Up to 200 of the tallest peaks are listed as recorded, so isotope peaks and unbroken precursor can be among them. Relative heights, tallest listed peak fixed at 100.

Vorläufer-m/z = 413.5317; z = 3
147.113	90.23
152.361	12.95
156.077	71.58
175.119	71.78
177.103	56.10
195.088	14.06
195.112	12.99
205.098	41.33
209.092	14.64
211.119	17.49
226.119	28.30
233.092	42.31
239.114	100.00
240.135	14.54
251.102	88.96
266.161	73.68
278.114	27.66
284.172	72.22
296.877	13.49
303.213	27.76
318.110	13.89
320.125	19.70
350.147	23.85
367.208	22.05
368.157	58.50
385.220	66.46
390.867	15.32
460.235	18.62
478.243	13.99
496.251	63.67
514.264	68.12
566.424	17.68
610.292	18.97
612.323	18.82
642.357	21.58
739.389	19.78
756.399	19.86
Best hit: FGDYNKETHK, 99%
PTMs: none; Chemical formula: C55H79N15O18; Calculated mass: 1237.5728 Da; Matched intensity: 62%; Backbone bonds with an ion: 8 of 9; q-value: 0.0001; Protein's organism: Equus caballus
Annotation:
- 147.113: y1
- 284.172: y2
- 385.220: y3
- 514.264: y4
- 642.357: y5
- 756.399: y6
- 460.235: y7(2+)
- 205.098: b2
- 320.125: b3
- 266.161: y2-H2O
- 367.208: y3-H2O
- 496.251: y4-H2O
- 177.103: a2
- 211.119: int. TH-CO
- 239.114: int. TH
- 278.114: int. YN
- 350.147: int. ETH-H2O
- 368.157: int. ETH

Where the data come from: Taxon: Equus caballus. Proteins were digested with trypsin. MS2 fragmentation method: HCD.